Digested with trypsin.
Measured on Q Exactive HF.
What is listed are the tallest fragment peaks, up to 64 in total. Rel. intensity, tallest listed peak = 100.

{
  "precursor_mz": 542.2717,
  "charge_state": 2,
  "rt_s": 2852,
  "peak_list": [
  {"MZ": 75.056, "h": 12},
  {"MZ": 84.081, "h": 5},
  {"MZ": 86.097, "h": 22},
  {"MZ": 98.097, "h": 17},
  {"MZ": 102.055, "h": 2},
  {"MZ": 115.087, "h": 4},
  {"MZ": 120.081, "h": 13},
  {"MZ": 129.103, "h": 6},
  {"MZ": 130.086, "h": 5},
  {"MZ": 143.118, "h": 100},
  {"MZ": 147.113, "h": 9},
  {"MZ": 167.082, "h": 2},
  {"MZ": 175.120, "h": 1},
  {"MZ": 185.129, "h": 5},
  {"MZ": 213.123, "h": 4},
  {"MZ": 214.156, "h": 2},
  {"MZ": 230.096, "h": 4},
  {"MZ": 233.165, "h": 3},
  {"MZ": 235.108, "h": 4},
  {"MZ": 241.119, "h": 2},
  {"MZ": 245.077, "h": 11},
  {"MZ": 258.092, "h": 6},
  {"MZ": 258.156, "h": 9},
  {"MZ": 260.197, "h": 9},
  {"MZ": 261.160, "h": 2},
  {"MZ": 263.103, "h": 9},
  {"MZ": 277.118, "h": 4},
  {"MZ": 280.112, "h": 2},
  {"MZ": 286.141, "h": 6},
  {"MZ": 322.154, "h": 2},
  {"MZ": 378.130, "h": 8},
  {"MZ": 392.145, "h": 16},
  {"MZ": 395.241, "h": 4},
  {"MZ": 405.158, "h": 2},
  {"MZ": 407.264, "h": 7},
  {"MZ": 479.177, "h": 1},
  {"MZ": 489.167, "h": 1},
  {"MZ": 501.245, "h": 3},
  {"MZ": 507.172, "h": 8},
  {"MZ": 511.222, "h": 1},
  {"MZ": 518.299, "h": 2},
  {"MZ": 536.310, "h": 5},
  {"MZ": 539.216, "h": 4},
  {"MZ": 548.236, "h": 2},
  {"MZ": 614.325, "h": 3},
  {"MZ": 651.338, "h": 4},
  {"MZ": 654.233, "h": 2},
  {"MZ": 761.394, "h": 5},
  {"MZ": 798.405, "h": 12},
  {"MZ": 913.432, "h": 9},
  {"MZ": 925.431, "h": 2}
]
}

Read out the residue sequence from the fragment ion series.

The precursor is at m/z 542.2717, its charge is 2+, and its neutral mass is 1082.529 Da.

The y ions, taken from the C-terminus, build up from water plus a proton (19.018):
y1 147.113: +128.095 = K
y2 260.197: +113.084 = L/I
y3 407.264: +147.067 = F
y4 536.310: +129.046 = E
y5 651.338: +115.028 = D
y6 798.405: +147.067 = F
y7 913.432: +115.027 = D
Step from the last y ion to MH+: 170.10 = L/I with the terminal +57.02

b ladder, read from the N-terminal end, beginning with a proton (1.007):
b2 286.141: +285.134 = perhaps E + R, or V + W (order unknown)
b4 548.236: +262.095 = perhaps D + F, or M + M (order unknown)

The match is [+57.0215]-IDFDEFLK (calculated mass 1082.528 Da). Caveat: nothing in these steps tells L from I.

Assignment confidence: probable
Ions assigned: 84.08 imm K-NH3, 86.10 imm L/I, 102.06 imm E, 120.08 imm F, 129.10 y1-H2O, 130.09 y1-NH3, 143.12 a1, 147.11 y1, 233.17 int FL-CO, 235.11 int DF-CO, 245.08 int DE, 260.20 y2, 261.16 int FL, 263.10 int DF, 277.12 int EF, 286.14 b2, 378.13 int DFD, 392.15 int FDE, 407.26 y3, 507.17 int DFDE, 518.30 y4-H2O, 536.31 y4, 539.22 int FDEF, 548.24 b4, 651.34 y5, 798.41 y6, 913.43 y7